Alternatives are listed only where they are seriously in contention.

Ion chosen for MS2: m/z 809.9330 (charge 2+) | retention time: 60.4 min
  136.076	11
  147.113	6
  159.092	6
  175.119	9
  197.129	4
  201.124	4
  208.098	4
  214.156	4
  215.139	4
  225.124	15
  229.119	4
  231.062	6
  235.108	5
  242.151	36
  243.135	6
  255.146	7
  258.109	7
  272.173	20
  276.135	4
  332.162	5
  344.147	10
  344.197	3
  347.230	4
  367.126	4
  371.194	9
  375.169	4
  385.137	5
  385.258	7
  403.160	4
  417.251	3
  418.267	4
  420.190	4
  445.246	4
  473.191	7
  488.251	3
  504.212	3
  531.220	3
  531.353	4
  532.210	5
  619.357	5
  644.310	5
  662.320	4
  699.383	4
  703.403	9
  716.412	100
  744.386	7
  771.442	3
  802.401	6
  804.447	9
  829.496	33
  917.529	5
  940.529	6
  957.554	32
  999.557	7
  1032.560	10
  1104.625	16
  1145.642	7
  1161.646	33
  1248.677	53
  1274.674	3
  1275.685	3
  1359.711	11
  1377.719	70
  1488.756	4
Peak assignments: {"175.119": "y1", "214.156": "a2", "225.124": "b2-NH3", "235.108": "internal SF", "242.151": "b2", "255.146": "y2-NH3", "258.109": "internal QE", "272.173": "y2", "276.135": "internal FQ", "332.162": "internal PSF", "371.194": "b3", "385.258": "y3", "420.190": "internal SGFQ", "445.246": "internal LPSF", "619.357": "y5", "644.310": "b6-H2O", "662.320": "b6", "699.383": "y6-NH3", "716.412": "y6", "744.386": "y13-H2O(2+)", "829.496": "y7", "940.529": "y8-NH3", "957.554": "y8", "1104.625": "y9", "1161.646": "y10", "1248.677": "y11", "1359.711": "y12-H2O", "1377.719": "y12", "1488.756": "y13-NH3"}
Assignment: LQESGFQLPSFLPR
Estimated probability: 0.99
Other candidates: none
Modifications: none
Elemental formula: C75H115N19O21
Error: -0.0 ppm
Explained intensity: 74%
Backbone bonds with an ion: 11 of 13
Observed mass: 1617.851 Da
Residues whose order the peaks leave open: L1-Q2, S10-F11

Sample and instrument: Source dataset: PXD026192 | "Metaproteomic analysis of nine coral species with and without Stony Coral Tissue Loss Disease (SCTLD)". Recorded for this sample: organism: Pseudodiploria clivosa; material: coral nubbin (tissue with skeleton). Peptides were produced with trypsin as the protease. These spectra were measured on Orbitrap Fusion Lumos.